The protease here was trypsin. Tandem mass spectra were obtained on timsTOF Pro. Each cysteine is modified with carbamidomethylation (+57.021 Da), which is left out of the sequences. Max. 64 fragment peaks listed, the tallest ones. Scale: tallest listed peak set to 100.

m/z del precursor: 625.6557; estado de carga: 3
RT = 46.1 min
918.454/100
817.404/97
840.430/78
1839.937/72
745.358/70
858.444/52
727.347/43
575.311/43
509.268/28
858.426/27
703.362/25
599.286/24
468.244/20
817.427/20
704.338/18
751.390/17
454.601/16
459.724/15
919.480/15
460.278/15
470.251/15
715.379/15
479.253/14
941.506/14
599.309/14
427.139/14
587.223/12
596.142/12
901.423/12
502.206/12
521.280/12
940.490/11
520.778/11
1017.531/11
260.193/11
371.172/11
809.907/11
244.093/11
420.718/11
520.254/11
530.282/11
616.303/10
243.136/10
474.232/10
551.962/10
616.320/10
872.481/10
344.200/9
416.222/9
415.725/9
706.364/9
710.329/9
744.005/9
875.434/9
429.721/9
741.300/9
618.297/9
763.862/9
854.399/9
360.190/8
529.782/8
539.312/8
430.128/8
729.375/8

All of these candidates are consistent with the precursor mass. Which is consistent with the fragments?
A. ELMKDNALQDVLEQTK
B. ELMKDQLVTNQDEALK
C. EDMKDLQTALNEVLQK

ELMKDQLVTNQDEALK, listed as B.

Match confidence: 0.99
Matched peaks: {"243.14": "b2", "244.09": "internal DQ", "260.19": "y2", "420.72": "b7-H2O++", "429.72": "b7++", "459.72": "y8++", "460.28": "y4", "470.25": "b8-H2O++", "479.25": "b8++", "509.27": "y9++", "520.78": "b9-H2O++", "521.28": "b9-H2O++ isotope", "529.78": "b9++", "530.28": "b9++ isotope", "575.31": "y5", "599.29": "b5-H2O", "703.36": "y6", "727.35": "b6-H2O", "745.36": "b6", "751.39": "y13++", "763.86": "b13-H2O++", "817.40": "y7", "840.43": "b7-H2O", "858.44": "b7", "901.42": "y8-NH3", "918.45": "y8", "940.49": "b8-NH3", "1017.53": "y9"}